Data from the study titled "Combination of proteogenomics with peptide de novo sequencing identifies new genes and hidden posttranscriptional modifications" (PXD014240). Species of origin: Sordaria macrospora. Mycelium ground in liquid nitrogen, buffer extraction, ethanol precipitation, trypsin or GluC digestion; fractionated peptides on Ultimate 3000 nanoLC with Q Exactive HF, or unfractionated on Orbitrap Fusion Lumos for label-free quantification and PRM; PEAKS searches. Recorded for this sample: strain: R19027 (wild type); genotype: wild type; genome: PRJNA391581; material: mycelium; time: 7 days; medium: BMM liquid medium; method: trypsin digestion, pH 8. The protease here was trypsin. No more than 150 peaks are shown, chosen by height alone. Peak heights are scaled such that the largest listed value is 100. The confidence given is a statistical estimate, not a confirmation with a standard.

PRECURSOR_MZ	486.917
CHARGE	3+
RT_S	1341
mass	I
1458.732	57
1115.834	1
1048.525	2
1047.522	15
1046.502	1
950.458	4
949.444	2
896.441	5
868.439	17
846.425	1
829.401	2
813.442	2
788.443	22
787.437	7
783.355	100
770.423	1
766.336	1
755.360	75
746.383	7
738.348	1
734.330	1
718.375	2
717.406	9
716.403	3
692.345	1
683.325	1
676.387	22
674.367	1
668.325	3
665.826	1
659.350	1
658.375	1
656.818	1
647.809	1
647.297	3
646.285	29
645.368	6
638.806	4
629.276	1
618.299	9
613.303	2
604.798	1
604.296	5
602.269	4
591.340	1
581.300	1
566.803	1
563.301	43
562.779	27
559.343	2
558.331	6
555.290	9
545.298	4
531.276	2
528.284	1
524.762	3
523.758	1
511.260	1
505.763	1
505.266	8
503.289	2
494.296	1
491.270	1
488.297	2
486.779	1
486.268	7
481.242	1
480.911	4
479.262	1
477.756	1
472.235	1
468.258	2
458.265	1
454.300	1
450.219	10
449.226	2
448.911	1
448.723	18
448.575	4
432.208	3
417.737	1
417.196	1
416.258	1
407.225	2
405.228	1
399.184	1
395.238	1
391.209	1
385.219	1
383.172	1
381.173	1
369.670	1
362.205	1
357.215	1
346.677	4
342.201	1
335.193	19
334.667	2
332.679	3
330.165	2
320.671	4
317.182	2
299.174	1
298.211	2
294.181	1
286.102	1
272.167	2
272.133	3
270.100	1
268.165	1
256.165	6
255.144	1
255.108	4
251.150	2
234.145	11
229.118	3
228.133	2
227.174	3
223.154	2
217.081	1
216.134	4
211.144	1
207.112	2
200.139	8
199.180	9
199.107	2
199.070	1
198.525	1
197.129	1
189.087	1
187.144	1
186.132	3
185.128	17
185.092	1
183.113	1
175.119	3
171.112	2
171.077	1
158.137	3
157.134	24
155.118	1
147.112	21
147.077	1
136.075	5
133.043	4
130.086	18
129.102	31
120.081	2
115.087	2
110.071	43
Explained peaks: 147.112 -> y1 +K, 234.145 -> y2 +S, 335.193 -> y3 +T, 450.219 -> y4 +D, 563.301 -> y5 +L, 676.387 -> y6 +I, 813.442 -> y7 +H, 407.225 -> y7^2, 448.575 -> y11^3, 272.133 -> b2 +DR, 385.219 -> b3 +I, 783.355 -> b6 +TC(cam)H, 896.441 -> b7 +I, 448.723 -> b7^2, 505.266 -> b8^2 +L, 562.779 -> b9^2 +D, 613.303 -> b10^2 +T, 656.818 -> b11^2 +S, 129.102 -> y1-H2O, 130.086 -> y1-NH3, 216.134 -> y2-H2O, 317.182 -> y3-H2O, 432.208 -> y4-H2O, 658.375 -> y6-H2O, 255.108 -> b2-NH3, 468.258 -> b4-H2O, 629.276 -> b5-NH3, 766.336 -> b6-NH3, 604.296 -> b10-H2O^2, 647.809 -> b11-H2O^2, 755.360 -> a6, 868.439 -> a7, 480.911 -> parent-H2O^3, 1458.732 -> parent, 171.077 -> int TS-H2O, 189.087 -> int TS, 199.070 -> int DT-H2O, 199.180 -> int IL-CO, 217.081 -> int DT, 223.154 -> int HI-CO, 227.174 -> int IL, 229.118 -> int LD, 251.150 -> int HI, 330.165 -> int LDT, 342.201 -> int ILD, 417.196 -> int LDTS, 479.262 -> int HILD, 110.071 -> imm(H), 133.043 -> imm(C(cam)), 448.911 -> y11^3 isotope, 449.226 -> b7^2 isotope, 481.242 -> parent-H2O^3 isotope, 505.763 -> b8^2 isotope, 604.798 -> b10-H2O^2 isotope
Best hit: DRITC(cam)HILDTSK
Estimated confidence: 0.99
Lower-ranked matches: none
Calculated mass: 1457.7297 Da; Bond coverage: 10 of 11; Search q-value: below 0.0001; Species: Sordaria macrospora; Precursor neutral mass: 1457.729 Da; Order taken from the database: T4-C5
Apparently also in the isolation window: ALAASAALQR, 2+, precursor 486.29. Ions: 175.119 -> y1, 185.128 -> b2, 256.165 -> b3, 416.258 -> y3, 558.331 -> y5, 645.368 -> y6, 716.403 -> y7, 787.437 -> y8